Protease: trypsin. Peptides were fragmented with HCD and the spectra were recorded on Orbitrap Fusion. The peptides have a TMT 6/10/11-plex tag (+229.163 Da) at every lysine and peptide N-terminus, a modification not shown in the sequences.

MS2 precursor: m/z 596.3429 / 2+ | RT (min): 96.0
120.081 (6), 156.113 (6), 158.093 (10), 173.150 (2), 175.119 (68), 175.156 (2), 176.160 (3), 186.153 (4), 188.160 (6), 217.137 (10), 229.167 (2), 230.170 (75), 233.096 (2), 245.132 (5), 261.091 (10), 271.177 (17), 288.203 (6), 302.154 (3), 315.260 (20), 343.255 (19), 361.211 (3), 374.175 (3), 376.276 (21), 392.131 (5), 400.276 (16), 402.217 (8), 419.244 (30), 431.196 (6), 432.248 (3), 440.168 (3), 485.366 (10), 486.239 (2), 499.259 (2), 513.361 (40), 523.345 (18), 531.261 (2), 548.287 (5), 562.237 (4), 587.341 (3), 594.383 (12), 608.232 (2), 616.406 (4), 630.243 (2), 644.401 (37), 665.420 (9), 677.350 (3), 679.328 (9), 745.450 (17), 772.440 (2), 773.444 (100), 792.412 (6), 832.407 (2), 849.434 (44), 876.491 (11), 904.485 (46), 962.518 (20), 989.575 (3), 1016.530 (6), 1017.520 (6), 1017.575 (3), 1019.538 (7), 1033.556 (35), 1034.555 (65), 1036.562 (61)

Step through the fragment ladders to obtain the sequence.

The precursor ion (m/z 596.3429, charge 2+) has a neutral mass of 1190.671 Da.

From the C-terminus, the y series, with water plus one proton (19.018) as its origin:
y1 175.119: +156.101 = R
y2 288.203: +113.084 = L/I
y3 419.244: +131.041 = M
y4 548.287: +129.043 = E
y5 679.328: +131.041 = M
y6 792.412: +113.084 = L/I
y7 849.434: +57.022 = G
Gap from the last y ion to MH+: 342.24 = L/I with the terminal +229.16

The b-ion series, read from the N-terminus, with a start of 1.007 (one proton):
b1 343.255: +342.248 = L/I with the terminal +229.16
b2 400.276: +57.021 = G
b3 513.361: +113.085 = L/I
b4 644.401: +131.040 = M
b5 773.444: +129.043 = E
b6 904.485: +131.041 = M
b7 1017.575: +113.090 = L/I
Difference between MH+ less water and the last b ion: 156.09 = R

The matching sequence is LGLMEMIR, which has a calculated mass of 1190.672 Da. Note that the steps do not separate L from I.

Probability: 0.99
Annotation: y1-NH3 at 158.093, y1 at 175.119, int. LM-CO at 217.137, cleaved tag at 230.170, int. ME-CO at 233.096, int. LM at 245.132, int. ME at 261.091, y2-NH3 at 271.177, y2 at 288.203, int. GLM at 302.154, a1 at 315.260, b1 at 343.255, int. LME at 374.175, int. MEM at 392.131, b2 at 400.276, y3-NH3 at 402.217, y3 at 419.244, int. GLME at 431.196, a3 at 485.366, b3 at 513.361, y4-NH3 at 531.261, y4 at 548.287, parent-H2O²⁺ at 587.341, a4 at 616.406, b4 at 644.401, y5 at 679.328, a5 at 745.450, b5 at 773.444, y6 at 792.412, y7-NH3 at 832.407, y7 at 849.434, a6 at 876.491, b6 at 904.485, a7 at 989.575, b7 at 1017.575